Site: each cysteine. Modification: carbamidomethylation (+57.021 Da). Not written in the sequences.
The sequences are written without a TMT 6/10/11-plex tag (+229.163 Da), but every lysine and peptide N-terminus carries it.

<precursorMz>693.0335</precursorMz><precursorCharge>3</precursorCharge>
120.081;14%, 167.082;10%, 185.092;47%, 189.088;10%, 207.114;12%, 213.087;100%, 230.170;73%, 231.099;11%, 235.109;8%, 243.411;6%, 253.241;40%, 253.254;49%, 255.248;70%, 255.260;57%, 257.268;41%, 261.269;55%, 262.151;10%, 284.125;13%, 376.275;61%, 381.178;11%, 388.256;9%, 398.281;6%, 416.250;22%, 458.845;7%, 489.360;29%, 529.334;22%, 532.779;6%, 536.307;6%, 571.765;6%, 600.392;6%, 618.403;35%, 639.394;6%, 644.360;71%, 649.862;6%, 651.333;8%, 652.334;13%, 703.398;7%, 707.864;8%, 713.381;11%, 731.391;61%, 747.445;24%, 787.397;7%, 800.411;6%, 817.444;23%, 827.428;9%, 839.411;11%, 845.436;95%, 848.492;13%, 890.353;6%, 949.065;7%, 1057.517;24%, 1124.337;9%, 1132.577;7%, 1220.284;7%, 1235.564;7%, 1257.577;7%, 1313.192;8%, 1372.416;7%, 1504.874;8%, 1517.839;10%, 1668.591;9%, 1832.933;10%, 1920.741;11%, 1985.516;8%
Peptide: WLDSNPDATTEELK, 99%
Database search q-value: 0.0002
Protein: Endoplasmic reticulum chaperone BIP (MGAL_10B043700, A0A8B6DZ82)
Residues: 654-667
Protein's organism: Mytilus galloprovincialis
Measured neutral mass: 2076.079 Da
Fragment matches: 230.170: tag ion | 284.125: int PDA | 376.275: y1 | 388.256: a1 | 416.250: b1 | 489.360: y2 | 529.334: b2 | 600.392: y3-H2O | 618.403: y3 | 644.360: b3 | 703.398: a4 | 713.381: b4-H2O | 731.391: b4 | 747.445: y4 | 817.444: a5 | 827.428: b5-H2O | 845.436: b5 | 848.492: y5 | 1057.517: b7

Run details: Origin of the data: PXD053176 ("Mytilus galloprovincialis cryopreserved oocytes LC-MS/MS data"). Organism(s): Mytilus galloprovincialis. Recorded for this sample: material: oocytes; multiplexed conditions: seawater control, DMSO 1.5 M, ethylene glycol 1.5 M, each cryoprotectant with flash freezing or monitored slow freezing; fraction: 3. The peptides come from proteins digested with trypsin. Spectra from LTQ Orbitrap Elite.